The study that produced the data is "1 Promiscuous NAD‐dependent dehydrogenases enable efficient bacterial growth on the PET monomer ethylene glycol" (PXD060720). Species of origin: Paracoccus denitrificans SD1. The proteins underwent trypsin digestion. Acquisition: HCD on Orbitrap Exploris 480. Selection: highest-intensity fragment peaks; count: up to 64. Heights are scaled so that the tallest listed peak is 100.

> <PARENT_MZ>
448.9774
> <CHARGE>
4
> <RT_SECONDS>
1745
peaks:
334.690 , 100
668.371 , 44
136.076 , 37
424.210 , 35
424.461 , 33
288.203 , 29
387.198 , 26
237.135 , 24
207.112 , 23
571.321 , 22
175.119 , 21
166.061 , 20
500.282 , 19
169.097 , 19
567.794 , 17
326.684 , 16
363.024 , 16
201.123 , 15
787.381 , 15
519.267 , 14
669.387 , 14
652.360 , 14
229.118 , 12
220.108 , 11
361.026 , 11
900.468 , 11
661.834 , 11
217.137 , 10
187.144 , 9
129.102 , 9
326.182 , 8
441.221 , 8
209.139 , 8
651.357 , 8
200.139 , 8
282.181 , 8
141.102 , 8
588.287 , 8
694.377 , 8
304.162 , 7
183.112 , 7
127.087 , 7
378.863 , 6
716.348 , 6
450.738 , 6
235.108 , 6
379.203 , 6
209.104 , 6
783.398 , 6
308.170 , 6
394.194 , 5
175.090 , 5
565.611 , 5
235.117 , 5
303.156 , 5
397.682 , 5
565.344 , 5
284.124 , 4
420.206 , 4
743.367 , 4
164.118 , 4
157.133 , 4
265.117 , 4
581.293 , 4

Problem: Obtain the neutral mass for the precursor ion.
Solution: A neutral mass of 1791.880 Da follows from (m/z − 1.00728) × 4.

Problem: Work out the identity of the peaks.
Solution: y1 175.119, y2 304.162, y3 441.221, y4 588.287, y5 716.348, y6 787.381, y6++ 394.194, y7 900.468, y7++ 450.738, y8++ 519.267, y9++ 567.794, y9+++ 378.863, y11++ 661.834, y12++ 743.367, y14++++ 424.210, b2 237.135, b3 308.170, a2 209.139, Y immonium 136.076, y14++++ isotope 424.461

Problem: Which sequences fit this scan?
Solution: VHAYTSPHLAQFHER
Estimated probability: 99%